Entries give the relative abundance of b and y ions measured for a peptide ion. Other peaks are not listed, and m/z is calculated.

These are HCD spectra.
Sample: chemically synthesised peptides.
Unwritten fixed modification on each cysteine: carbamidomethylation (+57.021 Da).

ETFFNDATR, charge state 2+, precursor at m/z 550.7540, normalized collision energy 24
m/z: 971.458 h: 0.019 assignment: y8
m/z: 926.389 h: 0.001 assignment: b8
m/z: 870.410 h: 0.477 assignment: y7
m/z: 754.304 h: 0.005 assignment: b6
m/z: 723.342 h: 0.752 assignment: y6
m/z: 639.277 h: 0.003 assignment: b5
m/z: 576.274 h: 1.000 assignment: y5
m/z: 525.234 h: 0.011 assignment: b4
m/z: 486.233 h: 0.050 assignment: y8++
m/z: 462.231 h: 0.359 assignment: y4
m/z: 435.709 h: 0.371 assignment: y7++
m/z: 378.166 h: 0.057 assignment: b3
m/z: 362.175 h: 0.143 assignment: y6++
m/z: 347.204 h: 0.179 assignment: y3
m/z: 288.640 h: 0.005 assignment: y5++
m/z: 276.167 h: 0.113 assignment: y2
m/z: 231.098 h: 0.189 assignment: b2
m/z: 175.119 h: 0.068 assignment: y1

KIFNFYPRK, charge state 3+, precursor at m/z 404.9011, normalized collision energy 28
m/z: 971.510 h: 0.029 assignment: y7
m/z: 824.441 h: 0.093 assignment: y6
m/z: 710.398 h: 0.095 assignment: y5
m/z: 650.366 h: 0.136 assignment: b5
m/z: 563.330 h: 0.196 assignment: y4
m/z: 542.801 h: 0.063 assignment: y8++
m/z: 503.298 h: 0.083 assignment: b4
m/z: 412.724 h: 0.038 assignment: y6++
m/z: 400.267 h: 1.000 assignment: y3
m/z: 389.255 h: 0.024 assignment: b3
m/z: 355.703 h: 0.018 assignment: y5++
m/z: 303.214 h: 0.020 assignment: y2
m/z: 282.169 h: 0.012 assignment: y4++
m/z: 242.186 h: 0.009 assignment: b2
m/z: 200.637 h: 0.047 assignment: y3++
m/z: 147.113 h: 0.019 assignment: y1

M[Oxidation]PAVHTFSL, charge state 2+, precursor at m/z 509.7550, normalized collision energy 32
m/z: 887.408 h: 0.104 assignment: b8
m/z: 871.467 h: 0.411 assignment: y8
m/z: 800.376 h: 0.086 assignment: b7
m/z: 774.414 h: 0.166 assignment: y7
m/z: 703.377 h: 0.106 assignment: y6
m/z: 653.308 h: 0.341 assignment: b6
m/z: 604.309 h: 0.209 assignment: y5
m/z: 552.260 h: 0.266 assignment: b5
m/z: 467.250 h: 0.038 assignment: y4
m/z: 444.208 h: 0.113 assignment: b8++
m/z: 436.237 h: 0.177 assignment: y8++
m/z: 415.201 h: 0.192 assignment: b4
m/z: 400.692 h: 0.099 assignment: b7++
m/z: 366.202 h: 0.068 assignment: y3
m/z: 327.157 h: 0.376 assignment: b6++
m/z: 316.133 h: 0.121 assignment: b3
m/z: 276.634 h: 0.148 assignment: b5++
m/z: 245.095 h: 0.223 assignment: b2
m/z: 219.134 h: 1.000 assignment: y2
m/z: 132.102 h: 0.590 assignment: y1
m/z: 110.071 h: 0.228 assignment: H immonium

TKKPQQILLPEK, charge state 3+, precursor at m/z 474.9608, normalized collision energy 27
m/z: 1065.630 h: 0.049 assignment: y9
m/z: 1050.667 h: 0.072 assignment: b9
m/z: 968.578 h: 0.011 assignment: y8
m/z: 937.583 h: 0.040 assignment: b8
m/z: 840.519 h: 0.058 assignment: y7
m/z: 824.499 h: 0.056 assignment: b7
m/z: 712.460 h: 0.222 assignment: y6
m/z: 711.415 h: 0.076 assignment: b6
m/z: 661.414 h: 0.224 assignment: y11++
m/z: 638.885 h: 0.108 assignment: b11++
m/z: 599.376 h: 0.543 assignment: y5
m/z: 597.366 h: 0.954 assignment: y10++
m/z: 583.356 h: 0.040 assignment: b5
m/z: 574.364 h: 0.037 assignment: b10++
m/z: 533.319 h: 0.131 assignment: y9++
m/z: 525.837 h: 0.248 assignment: b9++
m/z: 486.292 h: 0.328 assignment: y4
m/z: 469.295 h: 1.000 assignment: b8++
m/z: 455.298 h: 0.117 assignment: b4
m/z: 420.763 h: 0.008 assignment: y7++
m/z: 412.753 h: 0.219 assignment: b7++
m/z: 373.208 h: 0.755 assignment: y3
m/z: 358.245 h: 0.027 assignment: b3
m/z: 356.211 h: 0.124 assignment: b6++
m/z: 300.192 h: 0.011 assignment: y5++
m/z: 292.182 h: 0.043 assignment: b5++
m/z: 276.155 h: 0.042 assignment: y2
m/z: 243.650 h: 0.011 assignment: y4++
m/z: 230.150 h: 0.165 assignment: b2
m/z: 187.108 h: 0.005 assignment: y3++
m/z: 147.113 h: 0.262 assignment: y1

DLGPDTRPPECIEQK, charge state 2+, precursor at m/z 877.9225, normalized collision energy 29
m/z: 1608.732 h: 0.165 assignment: b14
m/z: 1526.727 h: 0.090 assignment: y13
m/z: 1480.674 h: 0.810 assignment: b13
m/z: 1469.705 h: 0.033 assignment: y12
m/z: 1351.631 h: 0.258 assignment: b12
m/z: 1257.626 h: 0.312 assignment: y10
m/z: 1238.547 h: 0.238 assignment: b11
m/z: 1156.578 h: 0.050 assignment: y9
m/z: 1078.516 h: 0.275 assignment: b10
m/z: 1000.477 h: 0.601 assignment: y8
m/z: 820.409 h: 1.000 assignment: y14++
m/z: 763.867 h: 0.732 assignment: y13++
m/z: 755.368 h: 0.781 assignment: b7
m/z: 740.840 h: 0.109 assignment: b13++
m/z: 735.356 h: 0.270 assignment: y12++
m/z: 677.329 h: 0.166 assignment: y5
m/z: 676.319 h: 0.036 assignment: b12++
m/z: 629.316 h: 0.954 assignment: y10++
m/z: 619.777 h: 0.111 assignment: b11++
m/z: 599.267 h: 0.030 assignment: b6
m/z: 517.298 h: 0.044 assignment: y4
m/z: 498.219 h: 0.036 assignment: b5
m/z: 404.214 h: 0.160 assignment: y3
m/z: 286.140 h: 0.106 assignment: b3
m/z: 275.171 h: 0.460 assignment: y2
m/z: 229.118 h: 0.259 assignment: b2
m/z: 147.113 h: 0.322 assignment: y1

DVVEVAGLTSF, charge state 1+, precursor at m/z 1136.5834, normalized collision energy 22
m/z: 971.504 h: 0.086 assignment: b10
m/z: 922.488 h: 0.022 assignment: y9
m/z: 884.472 h: 0.598 assignment: b9
m/z: 823.420 h: 0.074 assignment: y8
m/z: 783.425 h: 1.000 assignment: b8
m/z: 694.377 h: 0.092 assignment: y7
m/z: 670.341 h: 0.593 assignment: b7
m/z: 613.319 h: 0.341 assignment: b6
m/z: 595.309 h: 0.243 assignment: y6
m/z: 542.282 h: 0.295 assignment: b5
m/z: 524.271 h: 0.065 assignment: y5
m/z: 443.214 h: 0.169 assignment: b4
m/z: 354.166 h: 0.023 assignment: y3
m/z: 314.171 h: 0.029 assignment: b3

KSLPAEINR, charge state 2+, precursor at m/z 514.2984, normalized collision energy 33
m/z: 899.495 h: 0.376 assignment: y8
m/z: 853.478 h: 0.004 assignment: b8
m/z: 812.462 h: 0.166 assignment: y7
m/z: 739.435 h: 0.003 assignment: b7
m/z: 699.378 h: 1.000 assignment: y6
m/z: 626.351 h: 0.006 assignment: b6
m/z: 602.326 h: 0.066 assignment: y5
m/z: 531.289 h: 0.032 assignment: y4
m/z: 406.735 h: 0.036 assignment: y7++
m/z: 402.246 h: 0.037 assignment: y3
m/z: 350.193 h: 0.119 assignment: y6++
m/z: 329.218 h: 0.091 assignment: b3
m/z: 289.162 h: 0.010 assignment: y2
m/z: 216.134 h: 0.042 assignment: b2
m/z: 175.119 h: 0.032 assignment: y1

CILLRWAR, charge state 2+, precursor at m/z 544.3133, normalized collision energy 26
m/z: 913.508 h: 1.000 assignment: b7
m/z: 842.471 h: 0.053 assignment: b6
m/z: 814.505 h: 0.185 assignment: y6
m/z: 701.421 h: 0.043 assignment: y5
m/z: 656.391 h: 0.298 assignment: b5
m/z: 588.336 h: 0.045 assignment: y4
m/z: 457.257 h: 0.053 assignment: b7++
m/z: 432.235 h: 0.310 assignment: y3
m/z: 407.756 h: 0.060 assignment: y6++
m/z: 387.206 h: 0.331 assignment: b3
m/z: 274.122 h: 0.636 assignment: b2
m/z: 246.156 h: 0.112 assignment: y2
m/z: 175.119 h: 0.917 assignment: y1

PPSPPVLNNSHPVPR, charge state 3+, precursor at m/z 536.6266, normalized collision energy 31
m/z: 1229.675 h: 0.046 assignment: y11
m/z: 1132.622 h: 0.012 assignment: y10
m/z: 1033.554 h: 0.031 assignment: y9
m/z: 1003.521 h: 0.102 assignment: b10
m/z: 920.470 h: 0.060 assignment: y8
m/z: 916.489 h: 0.037 assignment: b9
m/z: 806.427 h: 0.030 assignment: y7
m/z: 802.446 h: 0.057 assignment: b8
m/z: 755.910 h: 0.147 assignment: y14++
m/z: 707.383 h: 0.186 assignment: y13++
m/z: 692.384 h: 0.052 assignment: y6
m/z: 688.403 h: 0.061 assignment: b7
m/z: 668.854 h: 0.024 assignment: b13++
m/z: 663.867 h: 0.887 assignment: y12++
m/z: 615.341 h: 0.328 assignment: y11++
m/z: 605.352 h: 0.116 assignment: y5
m/z: 575.319 h: 0.122 assignment: b6
m/z: 570.793 h: 0.103 assignment: b11++
m/z: 566.815 h: 0.034 assignment: y10++
m/z: 517.281 h: 0.058 assignment: y9++
m/z: 468.293 h: 1.000 assignment: y4
m/z: 460.738 h: 0.035 assignment: y8++
m/z: 379.198 h: 0.024 assignment: b4
m/z: 371.240 h: 0.030 assignment: y3
m/z: 346.696 h: 0.028 assignment: y6++
m/z: 303.180 h: 0.072 assignment: y5++
m/z: 282.145 h: 0.176 assignment: b3
m/z: 272.172 h: 0.110 assignment: y2
m/z: 234.650 h: 0.039 assignment: y4++
m/z: 195.113 h: 0.104 assignment: b2
m/z: 175.119 h: 0.055 assignment: y1

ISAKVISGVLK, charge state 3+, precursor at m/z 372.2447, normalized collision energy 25
m/z: 855.530 h: 0.035 assignment: b9
m/z: 843.566 h: 0.055 assignment: y8
m/z: 756.461 h: 0.017 assignment: b8
m/z: 715.471 h: 0.362 assignment: y7
m/z: 616.403 h: 0.290 assignment: y6
m/z: 612.408 h: 0.006 assignment: b6
m/z: 503.319 h: 0.269 assignment: y5
m/z: 501.321 h: 1.000 assignment: y10++
m/z: 499.324 h: 0.089 assignment: b5
m/z: 457.805 h: 0.115 assignment: y9++
m/z: 422.287 h: 0.242 assignment: y8++
m/z: 416.287 h: 0.082 assignment: y4
m/z: 400.255 h: 0.023 assignment: b4
m/z: 359.265 h: 0.017 assignment: y3
m/z: 260.197 h: 0.106 assignment: y2
m/z: 252.163 h: 0.007 assignment: y5++
m/z: 201.123 h: 0.058 assignment: b2
m/z: 147.113 h: 0.112 assignment: y1

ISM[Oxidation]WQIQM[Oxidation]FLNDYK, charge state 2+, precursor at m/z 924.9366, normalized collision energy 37
m/z: 1187.577 h: 0.123 assignment: y9
m/z: 1074.492 h: 0.226 assignment: y8
m/z: 946.434 h: 0.259 assignment: y7
m/z: 799.398 h: 0.447 assignment: y6
m/z: 662.297 h: 0.115 assignment: b5
m/z: 652.330 h: 0.554 assignment: y5
m/z: 539.246 h: 0.679 assignment: y4
m/z: 534.238 h: 0.069 assignment: b4
m/z: 425.203 h: 0.304 assignment: y3
m/z: 348.159 h: 0.437 assignment: b3
m/z: 310.176 h: 1.000 assignment: y2
m/z: 201.123 h: 0.105 assignment: b2
m/z: 147.113 h: 0.364 assignment: y1